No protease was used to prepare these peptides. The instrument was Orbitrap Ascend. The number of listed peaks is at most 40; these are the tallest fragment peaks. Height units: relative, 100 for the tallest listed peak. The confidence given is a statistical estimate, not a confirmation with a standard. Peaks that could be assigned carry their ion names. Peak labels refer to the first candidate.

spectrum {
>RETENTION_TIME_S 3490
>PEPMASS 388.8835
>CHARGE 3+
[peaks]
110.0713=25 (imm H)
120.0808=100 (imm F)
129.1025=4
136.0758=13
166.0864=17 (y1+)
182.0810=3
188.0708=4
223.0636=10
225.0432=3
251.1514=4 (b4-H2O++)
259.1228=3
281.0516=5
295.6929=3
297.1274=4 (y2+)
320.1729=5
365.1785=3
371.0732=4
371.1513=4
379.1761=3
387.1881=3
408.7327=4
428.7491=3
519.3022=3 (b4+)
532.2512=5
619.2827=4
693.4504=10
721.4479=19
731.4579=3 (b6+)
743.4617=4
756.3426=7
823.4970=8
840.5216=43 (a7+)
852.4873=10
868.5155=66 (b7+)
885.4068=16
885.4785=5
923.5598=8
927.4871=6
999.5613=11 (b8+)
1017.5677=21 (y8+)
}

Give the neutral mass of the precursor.
1163.629 Da, found by subtracting 1.00728 from the m/z and multiplying the difference by 3.

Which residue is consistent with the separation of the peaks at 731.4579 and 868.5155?
For a gap of 137.0576, the match is histidine (H), with residue mass 137.0589.

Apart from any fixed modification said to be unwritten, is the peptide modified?
No, nothing to report.

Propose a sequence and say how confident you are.
FSRKVIHMF, probability 0.99

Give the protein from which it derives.
3-keto-steroid reductase/17-beta-hydroxysteroid dehydrogenase 7 (HSD17B7, P56937), residues 109 to 117.

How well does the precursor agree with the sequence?
The calculated m/z equals 388.8831; accordingly, the error equals +1.1 ppm.

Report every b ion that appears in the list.
b4, b6, b7 and b8.